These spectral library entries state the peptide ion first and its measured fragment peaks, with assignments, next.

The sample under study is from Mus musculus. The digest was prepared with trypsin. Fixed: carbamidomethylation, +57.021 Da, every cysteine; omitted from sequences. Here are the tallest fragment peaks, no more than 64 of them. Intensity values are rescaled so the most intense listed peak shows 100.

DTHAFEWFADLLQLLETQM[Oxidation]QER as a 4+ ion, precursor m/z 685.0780
101.072 (9) imm Q,
102.055 (8) imm E,
110.071 (11) imm H,
120.081 (100) imm F,
129.102 (16),
130.065 (11),
136.076 (13),
159.077 (6),
159.091 (35) imm W,
175.119 (17) y_1,
183.149 (5),
185.165 (6),
187.144 (6),
199.180 (15) int. LL-CO,
201.123 (11) int. DL-CO,
213.160 (6),
215.139 (6) int. LE-CO,
227.175 (12) int. LL,
229.118 (8) int. DL,
242.149 (19) int. LQ,
243.132 (5) int. LE,
300.156 (13) int. ADL,
302.124 (9),
334.139 (7) int. FAD,
342.203 (8) int. DLL,
354.141 (6) b_3,
355.235 (10) int. LLQ,
425.178 (13) b_4,
430.188 (7),
432.221 (9) y_3,
503.726 (5),
515.259 (6) y_4-CH4SO,
517.724 (8) b_8(2+),
530.787 (9),
541.298 (6),
572.247 (10) b_5,
579.250 (18) y_4,
610.758 (7) b_10(2+),
643.326 (6),
654.388 (5),
655.378 (7),
660.354 (5),
701.287 (39) b_6,
707.313 (11) y_5,
717.388 (10),
744.364 (14) y_6-CH4SO,
768.460 (6),
808.362 (25) y_6,
850.419 (9),
859.366 (6),
873.391 (17),
887.370 (29) b_7,
919.387 (7) y_7-H2O,
931.529 (5),
937.401 (30) y_7,
986.489 (14) y_8-CH4SO,
1034.439 (14) b_8,
1050.482 (19) y_8,
1060.570 (17),
1099.557 (8),
1163.565 (15) y_9,
1220.505 (17) b_10,
1291.633 (6) y_10,
1333.581 (9) b_11
Chance of being right: 99%

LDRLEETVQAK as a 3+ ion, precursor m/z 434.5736
101.071 (28) imm Q,
102.055 (17) imm E,
110.072 (49),
115.087 (10),
120.081 (18),
127.086 (12),
129.102 (100) y_1-H2O,
130.086 (39) y_1-NH3,
136.076 (19),
147.113 (60) y_1,
155.081 (14),
167.118 (9),
168.076 (12),
169.133 (52),
173.128 (30),
175.118 (18),
187.144 (51),
197.128 (21),
201.123 (14) a_2,
215.139 (13),
218.150 (37) y_2,
226.155 (19),
240.134 (25),
244.165 (31),
251.150 (9),
258.145 (10),
266.124 (14),
276.159 (12),
301.186 (62),
302.151 (11),
329.180 (23) y_3-NH3,
335.206 (11),
346.210 (14) y_3,
352.198 (27),
353.213 (14),
375.715 (9),
380.708 (10),
385.219 (11) b_3,
389.239 (16),
411.235 (26),
412.219 (54),
429.245 (40),
432.757 (9),
445.275 (12) y_4,
480.256 (10),
481.264 (13),
487.773 (11),
488.276 (18),
497.279 (15),
500.272 (11),
514.259 (11) int. DRLE,
517.298 (13),
528.313 (42) y_5-H2O,
537.291 (17),
546.330 (14) y_5,
585.812 (19) y_10-H2O(2+),
586.313 (20) y_10-H2O(2+) 13C,
594.812 (35) y_10(2+),
627.344 (16) b_5,
629.359 (45),
630.370 (60),
695.385 (9),
756.383 (10) b_6,
778.423 (12)
Chance of being right: 99%

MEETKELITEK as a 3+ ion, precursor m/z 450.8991
101.071 (11),
102.055 (25) imm E,
104.053 (84) imm M,
110.072 (20),
120.081 (23),
129.102 (100) y_1-H2O,
130.065 (7),
130.086 (36) y_1-NH3,
136.076 (23),
143.118 (9),
147.113 (59) y_1,
157.133 (10),
159.092 (27),
169.133 (9),
173.128 (8),
175.119 (28),
185.091 (7),
185.128 (8),
188.074 (16),
219.149 (7),
230.150 (13) int. TK,
231.097 (15) int. ET,
233.095 (27) a_2,
240.134 (10),
246.155 (7),
258.144 (16) y_2-H2O,
259.092 (9) int. EE,
261.090 (19) b_2,
276.155 (15) y_2,
333.192 (24),
358.161 (8),
359.194 (7) y_3-H2O,
377.204 (43) y_3,
434.897 (7),
444.224 (7),
446.239 (8),
470.226 (8),
472.273 (9) y_4-H2O,
481.281 (11) y_8(2+),
490.287 (17) y_4,
536.798 (26) y_9-H2O(2+),
544.219 (10),
555.334 (9),
559.274 (7),
561.245 (19),
573.268 (14),
576.293 (7),
577.291 (9),
583.311 (7),
591.276 (19),
592.292 (12),
599.262 (10),
601.320 (41) y_10-H2O(2+),
603.374 (20) y_5,
610.325 (25) y_10(2+),
632.314 (7),
643.292 (7),
660.316 (17),
690.346 (20),
714.403 (9) y_6-H2O,
732.416 (28) y_6,
789.403 (8),
860.517 (7) y_7,
961.552 (11) y_8
Chance of being right: 99%

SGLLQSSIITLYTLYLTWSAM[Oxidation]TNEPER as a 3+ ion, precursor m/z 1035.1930
120.081 (22),
136.076 (75) imm Y,
159.091 (43) imm W,
175.119 (28) y_1,
183.149 (32),
211.144 (15),
229.118 (19),
242.150 (28) int. LQ,
244.165 (28),
258.108 (25),
258.144 (82) b_3,
360.190 (24) int. TLY-H2O,
371.234 (31) b_4,
378.202 (17) int. TLY,
391.200 (48),
401.213 (100) y_3,
442.228 (22),
490.268 (22),
499.286 (17) b_5,
527.316 (14),
530.254 (21) y_4,
541.296 (18),
548.319 (18),
555.315 (30),
574.825 (15),
589.336 (35),
599.314 (15),
644.298 (20) y_5,
654.379 (24),
680.378 (30),
688.407 (27),
728.341 (16),
736.919 (22),
737.405 (17),
745.345 (36) y_6,
755.395 (15),
768.419 (19) b_8-H2O,
783.425 (15),
786.436 (16) b_8,
828.386 (19) y_7-CH4SO,
851.469 (33),
892.377 (27) y_7,
899.432 (26),
938.503 (51),
963.414 (55) y_8,
969.482 (27),
982.562 (22) b_10-H2O,
986.455 (56) y_9-CH4SO,
1050.446 (90) y_9,
1051.426 (23),
1082.571 (21),
1084.641 (21),
1095.644 (30) b_11-H2O,
1141.662 (30),
1148.638 (57),
1172.537 (35) y_10-CH4SO,
1205.657 (71),
1236.534 (60) y_10,
1273.576 (34) y_11-CH4SO,
1337.576 (58) y_11,
1352.733 (36),
1359.752 (21) b_13-H2O,
1450.658 (21) y_12,
1481.766 (18)
Chance of being right: 99%

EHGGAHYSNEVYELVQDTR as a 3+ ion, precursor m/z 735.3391
101.071 (12) imm Q,
102.055 (10) a_1,
110.072 (26) imm H,
120.081 (18),
129.102 (63),
136.076 (97) imm Y,
147.113 (12),
173.128 (20),
175.119 (26) y_1,
201.123 (16),
215.140 (7),
221.103 (9),
244.094 (8) int. NE,
249.098 (21) b_2-H2O,
267.109 (31) b_2,
276.166 (76) y_2,
293.113 (15) int. YE,
375.199 (17),
391.197 (12) y_3,
406.198 (8) int. YEL,
468.189 (24) b_9-H2O(2+),
477.198 (17) b_9(2+),
502.230 (10) y_4-NH3,
518.713 (13),
519.255 (38) y_4,
524.207 (8),
527.726 (10),
532.711 (51) b_10-H2O(2+),
541.718 (69) b_10(2+),
556.757 (9),
568.257 (8),
571.242 (10) b_6-H2O,
573.245 (7),
577.253 (15),
582.248 (17) b_11-H2O(2+),
589.248 (15) b_6,
591.254 (29) b_11(2+),
618.319 (52) y_5,
620.804 (8),
672.784 (12) b_12(2+),
728.307 (9) b_13-H2O(2+),
731.405 (58) y_6,
737.304 (19) b_13(2+),
737.815 (10),
742.369 (10),
752.332 (9),
816.323 (13),
842.442 (11) y_7-H2O,
852.386 (8),
860.446 (64) y_7,
922.433 (11),
940.444 (13),
951.466 (8),
999.991 (11),
1023.508 (100) y_8,
1064.420 (13) b_10-H2O,
1082.430 (17) b_10,
1112.500 (78),
1122.590 (18) y_9,
1163.501 (12) b_11-H2O,
1181.486 (17) b_11,
1182.518 (10),
1240.598 (12),
1452.712 (7) y_12
Chance of being right: 99%

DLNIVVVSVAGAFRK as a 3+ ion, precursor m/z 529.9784
120.081 (5) imm F,
129.102 (3) y_1-H2O,
141.102 (6),
147.113 (2) y_1,
155.118 (3),
156.102 (4),
159.113 (3) int. VS-CO,
171.149 (19) int. VV-CO,
175.120 (2),
183.113 (11),
184.096 (2),
185.165 (6) int. IV-CO,
187.107 (4) int. VS,
199.144 (19) int. VV,
200.139 (26) int. LN-CO,
201.123 (100) a_2,
211.107 (2) b_2-H2O,
213.160 (7) int. IV,
228.134 (23) int. LN,
229.118 (22) b_2,
268.165 (5) int. VVS-H2O,
282.182 (3),
286.175 (3) int. VVS,
298.214 (2) int. VVV,
302.121 (3),
310.176 (3),
312.228 (4) int. IVV,
325.151 (2) b_3-H2O,
325.193 (3) y_6(2+),
327.202 (16) int. NIV,
343.161 (16) b_3,
357.213 (2) int. VSVA,
367.233 (6),
374.727 (2) y_7(2+),
381.252 (1),
385.244 (2) int. VVVS,
409.244 (2),
418.241 (6) y_8(2+),
426.271 (6) int. NIVV,
428.252 (2) a_4,
450.247 (2),
456.250 (2) b_4,
467.776 (9) y_9(2+),
510.296 (3),
517.311 (10) y_10(2+),
521.277 (4),
566.845 (12) y_11(2+),
578.341 (21) y_5,
620.352 (2),
623.389 (2) y_12(2+),
649.378 (31) y_6,
680.413 (3) y_13(2+),
690.401 (2),
696.328 (2),
707.382 (5),
708.397 (2),
748.444 (12) y_7,
806.448 (3),
818.469 (2),
835.478 (41) y_8,
905.528 (2),
934.544 (29) y_9,
1033.612 (18) y_10,
1132.691 (8) y_11
Chance of being right: 99%